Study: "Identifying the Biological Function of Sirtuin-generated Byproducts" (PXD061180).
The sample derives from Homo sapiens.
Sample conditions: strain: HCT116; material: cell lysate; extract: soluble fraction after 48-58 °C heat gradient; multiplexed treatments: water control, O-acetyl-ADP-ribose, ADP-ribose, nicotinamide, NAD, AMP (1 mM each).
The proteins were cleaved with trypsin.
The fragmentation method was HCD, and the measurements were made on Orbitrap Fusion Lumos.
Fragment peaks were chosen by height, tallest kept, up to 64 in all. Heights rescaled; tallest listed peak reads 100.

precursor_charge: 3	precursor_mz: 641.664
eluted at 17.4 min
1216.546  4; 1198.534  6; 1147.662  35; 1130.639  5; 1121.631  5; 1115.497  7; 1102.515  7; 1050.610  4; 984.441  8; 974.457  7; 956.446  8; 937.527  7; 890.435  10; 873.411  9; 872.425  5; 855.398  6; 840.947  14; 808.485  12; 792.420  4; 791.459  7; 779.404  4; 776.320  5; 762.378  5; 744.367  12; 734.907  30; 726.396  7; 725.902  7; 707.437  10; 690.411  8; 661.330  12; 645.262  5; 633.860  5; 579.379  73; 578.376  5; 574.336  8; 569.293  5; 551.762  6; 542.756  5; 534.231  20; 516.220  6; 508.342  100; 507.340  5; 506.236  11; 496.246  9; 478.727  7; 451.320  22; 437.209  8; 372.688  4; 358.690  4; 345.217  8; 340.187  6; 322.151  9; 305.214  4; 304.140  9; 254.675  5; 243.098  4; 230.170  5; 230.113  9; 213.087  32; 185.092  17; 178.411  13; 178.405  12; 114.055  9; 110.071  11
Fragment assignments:
  451.320 y1+
  508.342 y2+
  254.675 y2++
  579.379 y3+
  707.437 y4+
  808.485 y5+
  937.527 y6+
  1050.610 y7+
  1147.662 y8+
  574.336 y8++
  734.907 y11++
  792.420 y12++
  840.947 y13++
  114.055 b1+
  243.098 b2+
  776.320 b7+
  1115.497 b10+
  1216.546 b11+
  690.411 y4-NH3+
  791.459 y5-NH3+
  1130.639 y8-NH3+
  633.860 y9-H2O++
  725.902 y11-H2O++
  726.396 y11-NH3++
  1198.534 b11-H2O+
  185.092 int PS
  213.087 int PD
  230.113 int TQ
  304.140 int PSH-H2O
  322.151 int PSH
  340.187 int PLE
  534.231 int PDPSH
  569.293 int PLETQ
  661.330 int PSHPLE
  110.071 immonium H
  305.214 intact tag
Putative IDs:
1. [Acetyl]-AEPDPSHPLETQAGK[TMTpro], probability 99%
Formula: C77[13C]7H132N20[15N]2O29
Calculated monoisotopic mass: 1921.9706 Da
Share of listed intensity explained: 73%
Bonds covered: 12 of 14
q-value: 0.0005
Protein match: NAD-dependent protein deacetylase sirtuin-2 (SIRT2, Q8IXJ6)
Residues: 2-16
Taxon: Homo sapiens
Observed mass: 1921.970 Da
Order not fixed by the main ion series: P5-H7